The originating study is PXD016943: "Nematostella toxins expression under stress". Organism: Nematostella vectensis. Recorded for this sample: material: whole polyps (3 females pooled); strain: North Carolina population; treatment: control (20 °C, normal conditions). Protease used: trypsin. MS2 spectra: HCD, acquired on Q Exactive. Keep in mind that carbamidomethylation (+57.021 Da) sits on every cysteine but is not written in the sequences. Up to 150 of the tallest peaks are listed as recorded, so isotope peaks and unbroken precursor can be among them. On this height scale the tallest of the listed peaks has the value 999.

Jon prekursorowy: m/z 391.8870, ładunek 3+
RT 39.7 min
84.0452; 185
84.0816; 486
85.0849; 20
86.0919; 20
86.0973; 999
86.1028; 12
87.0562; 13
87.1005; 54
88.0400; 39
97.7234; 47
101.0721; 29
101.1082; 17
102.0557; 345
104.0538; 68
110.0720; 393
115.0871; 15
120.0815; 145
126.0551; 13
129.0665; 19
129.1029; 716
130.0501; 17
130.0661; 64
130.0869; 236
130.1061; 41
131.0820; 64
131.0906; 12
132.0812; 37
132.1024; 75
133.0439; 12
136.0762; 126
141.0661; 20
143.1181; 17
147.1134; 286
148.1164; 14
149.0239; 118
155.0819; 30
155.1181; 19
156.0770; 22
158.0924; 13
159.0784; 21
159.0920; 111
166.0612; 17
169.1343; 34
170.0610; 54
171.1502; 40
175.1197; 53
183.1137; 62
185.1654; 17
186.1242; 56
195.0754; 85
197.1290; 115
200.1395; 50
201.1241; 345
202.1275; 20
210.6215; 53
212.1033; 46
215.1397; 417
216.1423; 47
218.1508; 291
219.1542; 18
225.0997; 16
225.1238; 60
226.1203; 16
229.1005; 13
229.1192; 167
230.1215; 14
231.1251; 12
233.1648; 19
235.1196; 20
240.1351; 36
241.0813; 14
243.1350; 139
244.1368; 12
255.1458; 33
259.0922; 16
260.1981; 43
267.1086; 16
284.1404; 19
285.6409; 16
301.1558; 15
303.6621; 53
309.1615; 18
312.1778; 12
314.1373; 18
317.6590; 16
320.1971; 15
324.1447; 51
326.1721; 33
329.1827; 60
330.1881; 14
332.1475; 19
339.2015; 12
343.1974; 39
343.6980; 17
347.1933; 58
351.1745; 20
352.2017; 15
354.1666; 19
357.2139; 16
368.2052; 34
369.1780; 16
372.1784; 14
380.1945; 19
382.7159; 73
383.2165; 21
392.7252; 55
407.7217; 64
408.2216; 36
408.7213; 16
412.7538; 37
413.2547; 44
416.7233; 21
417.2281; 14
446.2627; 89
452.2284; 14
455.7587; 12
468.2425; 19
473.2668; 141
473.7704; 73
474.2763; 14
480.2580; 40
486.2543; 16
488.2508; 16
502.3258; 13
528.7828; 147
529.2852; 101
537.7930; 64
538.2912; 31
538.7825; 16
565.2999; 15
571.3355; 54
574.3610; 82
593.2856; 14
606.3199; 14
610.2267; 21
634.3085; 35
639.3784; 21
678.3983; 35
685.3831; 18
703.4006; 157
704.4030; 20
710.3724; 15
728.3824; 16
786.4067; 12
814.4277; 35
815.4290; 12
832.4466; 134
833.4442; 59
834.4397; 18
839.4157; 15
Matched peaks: immonium E-H2O at 84.0452 | immonium K-NH3 at 84.0816 | immonium K-NH3 iso1 at 85.0849 | immonium L/I at 86.0973 | immonium L/I iso1 at 87.1005 | immonium K at 101.1082 | immonium E at 102.0557 | y1-H2O at 129.1029 | y1-NH3 at 130.0869 | y1-NH3 iso1 at 131.0906 | y1 at 147.1134 | y1 iso1 at 148.1164 | y2-H2O at 200.1395 | a2 at 201.1241 | a2 iso1 at 202.1275 | y2 at 218.1508 | y2 iso1 at 219.1542 | b2 at 229.1192 | b2 iso1 at 230.1215 | y3-H2O at 329.1827 | y3-H2O iso1 at 330.1881 | internal EKV-H2O at 339.2015 | y6-H2O^2 at 343.1974 | y6-H2O^2 iso1 at 343.6980 | y3 at 347.1933 | y6^2 at 352.2017 | internal ELE-H2O at 354.1666 | internal EKV at 357.2139 | internal ELE at 372.1784 | y7-H2O^2 at 407.7217 | y7-H2O^2 iso1 at 408.2216 | y7-H2O^2 iso2 at 408.7213 | y7^2 at 416.7233 | y7^2 iso1 at 417.2281 | y4 at 446.2627 | y8^2 at 473.2668 | y8^2 iso1 at 473.7704 | y8^2 iso2 at 474.2763 | internal EEKV at 486.2543 | y9-H2O^2 at 528.7828 | y9-H2O^2 iso1 at 529.2852 | y9^2 at 537.7930 | y9^2 iso1 at 538.2912 | y5 at 574.3610 | y6-H2O at 685.3831 | y6 at 703.4006 | y6 iso1 at 704.4030 | b6-H2O at 710.3724 | b6 at 728.3824 | y7-H2O at 814.4277 | y7-H2O iso1 at 815.4290 | y7 at 832.4466 | y7 iso1 at 833.4442
Best match: VELEEKVEAK
Probability correct: 0.99
Other possibilities: none found
Modified residues: none; Calculated monoisotopic mass: 1172.6289 Da; Cleavages seen: 9 of 9; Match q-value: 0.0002; Observed mass: 1172.639 Da; Stretches of unproven order: none